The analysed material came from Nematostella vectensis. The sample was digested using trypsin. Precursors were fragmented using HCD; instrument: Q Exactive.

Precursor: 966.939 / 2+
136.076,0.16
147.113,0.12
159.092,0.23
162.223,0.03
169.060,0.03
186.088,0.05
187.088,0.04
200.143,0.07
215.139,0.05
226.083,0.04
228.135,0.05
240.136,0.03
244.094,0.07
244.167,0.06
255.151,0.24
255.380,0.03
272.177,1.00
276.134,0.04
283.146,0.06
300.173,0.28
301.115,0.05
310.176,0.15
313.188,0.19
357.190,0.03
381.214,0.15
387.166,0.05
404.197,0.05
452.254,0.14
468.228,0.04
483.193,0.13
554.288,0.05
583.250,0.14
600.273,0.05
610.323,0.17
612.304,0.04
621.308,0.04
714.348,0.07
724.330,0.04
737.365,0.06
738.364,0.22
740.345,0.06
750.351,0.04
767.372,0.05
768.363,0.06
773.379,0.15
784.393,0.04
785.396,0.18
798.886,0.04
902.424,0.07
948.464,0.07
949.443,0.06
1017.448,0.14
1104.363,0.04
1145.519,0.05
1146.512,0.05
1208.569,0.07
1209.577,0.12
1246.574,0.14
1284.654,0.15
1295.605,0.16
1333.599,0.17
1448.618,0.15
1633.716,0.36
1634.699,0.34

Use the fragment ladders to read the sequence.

Precursor: m/z 966.939; charge: 2+; neutral mass: 1931.863 Da.

y ladder as read from the C-terminus, with water plus a proton (19.018) as the base:
y1 147.113: +128.095 = K
y2 310.176: +163.063 = Y
y3 381.214: +71.038 = A
y4 452.254: +71.040 = A
y6 610.323: +158.069 = possibly A + S, or G + T (order not shown)
y7 773.379: +163.056 = Y
y8 902.424: +129.045 = E
y9 1017.448: +115.024 = D
y10 1145.519: +128.071 = Q
y11 1246.574: +101.055 = T
y12 1333.599: +87.025 = S
y13 1448.618: +115.019 = D
y15 1633.716: +185.098 = possibly A + N, or G + K, or G + Q (order not shown)
From the end of the y ladder to the whole peptide (MH+): 299.15 = possibly L/I + W (order not shown)

b series read N-terminus first; origin at a proton (1.007):
b2 300.173: +299.166 = possibly L/I + W (order not shown)
b3 357.190: +57.017 = G
b5 600.273: +243.083 = possibly D + Q, or E + N, or G + W (order not shown)

b 357.190 plus y 1448.618 differs from the neutral mass plus two protons by 128.07 = Q

Putting the steps together: <299.166>GQDSTQDEY<158.069>AAYK. This is not a full sequence.

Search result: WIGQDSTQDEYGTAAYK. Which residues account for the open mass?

WI weighs 299.163, for the gap of 299.166.
GT weighs 158.069, for the gap of 158.069.
Total: 1931.854 Da calculated, 1931.863 Da from the precursor.

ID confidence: firm
Fragment annotation: 272.18 (a2), 1633.72 (y15), 300.17 (b2), 159.09 (immonium W), 610.32 (y6), 1333.60 (y12), 136.08 (immonium Y), 310.18 (y2), 1448.62 (y13), 773.38 (y7), 381.21 (y3), 1246.57 (y11), 1017.45 (y9), 583.25 (b5-NH3), 452.25 (y4), 147.11 (y1), 902.42 (y8), 244.09 (int QD), 186.09 (int GQ), 600.27 (b5), 301.12 (int GQD), 1145.52 (y10), 468.23 (b4-NH3), 357.19 (b3)